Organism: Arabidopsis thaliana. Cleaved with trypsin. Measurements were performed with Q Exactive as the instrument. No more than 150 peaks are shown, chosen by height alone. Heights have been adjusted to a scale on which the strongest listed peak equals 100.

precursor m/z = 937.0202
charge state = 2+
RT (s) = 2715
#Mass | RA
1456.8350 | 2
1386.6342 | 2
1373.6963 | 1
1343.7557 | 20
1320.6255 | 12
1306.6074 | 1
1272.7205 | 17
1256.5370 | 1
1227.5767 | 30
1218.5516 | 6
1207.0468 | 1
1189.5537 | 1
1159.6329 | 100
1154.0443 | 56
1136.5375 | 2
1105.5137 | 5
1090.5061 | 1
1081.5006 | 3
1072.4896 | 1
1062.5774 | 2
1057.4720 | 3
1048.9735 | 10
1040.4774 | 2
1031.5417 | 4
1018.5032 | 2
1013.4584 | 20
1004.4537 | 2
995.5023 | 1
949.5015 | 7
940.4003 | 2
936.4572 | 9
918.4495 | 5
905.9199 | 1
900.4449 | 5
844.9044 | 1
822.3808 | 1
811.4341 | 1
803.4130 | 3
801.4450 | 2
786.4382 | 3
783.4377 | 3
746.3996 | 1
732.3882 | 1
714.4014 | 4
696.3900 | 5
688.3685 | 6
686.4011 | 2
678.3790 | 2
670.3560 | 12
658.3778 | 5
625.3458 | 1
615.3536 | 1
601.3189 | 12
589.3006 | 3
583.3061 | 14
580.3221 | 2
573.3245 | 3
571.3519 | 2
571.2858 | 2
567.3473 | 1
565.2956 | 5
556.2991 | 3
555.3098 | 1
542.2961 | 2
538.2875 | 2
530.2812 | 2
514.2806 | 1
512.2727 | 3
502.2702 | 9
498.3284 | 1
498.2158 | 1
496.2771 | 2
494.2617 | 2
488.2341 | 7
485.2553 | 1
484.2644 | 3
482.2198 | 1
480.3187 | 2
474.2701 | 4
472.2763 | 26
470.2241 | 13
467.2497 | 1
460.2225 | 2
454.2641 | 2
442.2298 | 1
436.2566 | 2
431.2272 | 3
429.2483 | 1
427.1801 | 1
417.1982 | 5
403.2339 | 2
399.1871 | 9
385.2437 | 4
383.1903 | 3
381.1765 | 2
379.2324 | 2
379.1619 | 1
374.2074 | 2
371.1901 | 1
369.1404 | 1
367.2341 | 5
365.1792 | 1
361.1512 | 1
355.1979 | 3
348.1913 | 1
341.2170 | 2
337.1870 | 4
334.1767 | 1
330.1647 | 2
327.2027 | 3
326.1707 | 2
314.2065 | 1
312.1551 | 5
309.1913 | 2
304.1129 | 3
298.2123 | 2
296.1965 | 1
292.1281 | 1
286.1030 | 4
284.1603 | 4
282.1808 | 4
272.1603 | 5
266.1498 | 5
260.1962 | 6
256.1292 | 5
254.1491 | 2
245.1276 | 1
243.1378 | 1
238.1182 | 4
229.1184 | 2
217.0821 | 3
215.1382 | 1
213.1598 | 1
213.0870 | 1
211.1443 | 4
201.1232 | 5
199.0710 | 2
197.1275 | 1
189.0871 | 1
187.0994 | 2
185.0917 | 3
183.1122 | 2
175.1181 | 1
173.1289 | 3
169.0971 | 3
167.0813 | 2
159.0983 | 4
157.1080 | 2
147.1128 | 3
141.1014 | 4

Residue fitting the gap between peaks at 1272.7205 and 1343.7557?
The step is 71.0352; alanine (A) has residue mass 71.0371 and matches it.

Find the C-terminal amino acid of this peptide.
It is lysine (K).

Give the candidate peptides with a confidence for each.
{"LSESLALPIYQSVPDLK": "secure, 99%"}

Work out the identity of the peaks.
y1 at 147.1128; y2 at 260.1962; y4 at 472.2763; y5 at 571.3519; y6 at 658.3778; y7 at 786.4382; y8 at 949.5015; y9 at 1062.5774; y10 at 1159.6329; y10^2 at 580.3221; y11 at 1272.7205; y12 at 1343.7557; y13 at 1456.8350; b2 at 201.1232; b3 at 330.1647; b4 at 417.1982; b5 at 530.2812; b6 at 601.3189; b7 at 714.4014; y4-H2O at 454.2641; b2-H2O at 183.1122; b3-H2O at 312.1551; b4-H2O at 399.1871; b5-H2O at 512.2727; b6-H2O at 583.3061; b7-H2O at 696.3900; a2 at 173.1289; a6 at 573.3245; int(PD-CO) at 185.0917; int(VP) at 197.1275; int(LP) at 211.1443; int(PD) at 213.0870; int(DL) at 229.1184; int(SLA-H2O) at 254.1491; int(SVP-H2O) at 266.1498; int(SLA) at 272.1603; int(ALP) at 282.1808; int(SVP) at 284.1603; int(SES-H2O) at 286.1030; int(YQ) at 292.1281; int(LAL) at 298.2123; int(SES) at 304.1129; int(PDL) at 326.1707; int(YQS-H2O) at 361.1512; int(PIY) at 374.2074; int(YQS) at 379.1619; int(SLAL) at 385.2437; int(PIYQS) at 589.3006; int(PIYQSV) at 688.3685
Likely co-fragmented peptide: SEESSSVHQDGLYDLELDAELDSLR, 3+, precursor 936.43. Ions: y1 at 175.1181; b2 at 217.0821; y6 at 732.3882; y8 at 918.4495; y9 at 1031.5417; b12 at 1256.5370